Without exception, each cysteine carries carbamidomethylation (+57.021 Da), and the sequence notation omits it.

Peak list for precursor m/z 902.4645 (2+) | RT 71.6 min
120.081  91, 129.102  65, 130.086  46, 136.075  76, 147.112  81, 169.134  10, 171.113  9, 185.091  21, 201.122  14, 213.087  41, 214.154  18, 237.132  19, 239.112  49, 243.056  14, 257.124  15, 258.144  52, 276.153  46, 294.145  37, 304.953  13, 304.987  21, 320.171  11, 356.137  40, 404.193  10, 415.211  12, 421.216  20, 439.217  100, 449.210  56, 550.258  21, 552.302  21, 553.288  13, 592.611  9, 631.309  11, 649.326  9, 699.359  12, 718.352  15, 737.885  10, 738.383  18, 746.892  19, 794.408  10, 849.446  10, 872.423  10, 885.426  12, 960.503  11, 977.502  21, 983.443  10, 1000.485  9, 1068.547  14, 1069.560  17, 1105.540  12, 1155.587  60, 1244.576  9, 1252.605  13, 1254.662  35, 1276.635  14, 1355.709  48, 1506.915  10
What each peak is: y1 +K at 147.112; y2 +E at 276.153; y3 +Y at 439.217; y4 +I at 552.302; y5 +F at 699.359; y8 +LQQ at 1068.547; y9 +S at 1155.587; y10 +V at 1254.662; y11 +T at 1355.709; y12^2 +H at 746.892; b2 +DP at 213.087; b4 +VH at 449.210; b5 +T at 550.258; b6 +V at 649.326; b8 +SL at 849.446; b9 +Q at 977.502; b10 +Q at 1105.540; b10^2 at 553.288; b11 +F at 1252.605; y1-H2O at 129.102; y1-NH3 at 130.086; y2-H2O at 258.144; y12-H2O^2 at 737.885; y12-NH3^2 at 738.383; b3-H2O at 294.145; b6-H2O at 631.309; b7-H2O at 718.352; a2 at 185.091; a4 at 421.216; int. TV at 201.122; int. VH at 237.132; int. HT at 239.112; int. QQ at 257.124; int. QQF at 404.193; F immonium at 120.081; Y immonium at 136.075; y8 M+1 at 1069.560
Proposed peptides:
#1 DPVHTVSLQQFIYEK [high]
Modified residues: none
Molecular formula: C83H126N20O25
Error: -3.2 ppm
Intensity explained: 83%
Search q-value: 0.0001
Source protein: Importin-11 (Ipo11, Q8K2V6)
Residues: 926-940
Species: Mus musculus
Precursor neutral mass: 1802.914 Da
Probably co-isolated: LGTQEYLQQLESHMK/2 at m/z 902.94, with b2 at 171.113; y3 at 415.211; y7 at 872.423; y8 at 1000.485; y10 at 1276.635

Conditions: Material from Mus musculus was analysed. Experimental condition: material: male germ cells; fraction: fraction 3. Digestion of the proteins employed trypsin. The peptide ions were fragmented by HCD; the mass spectrometer was Q Exactive HF.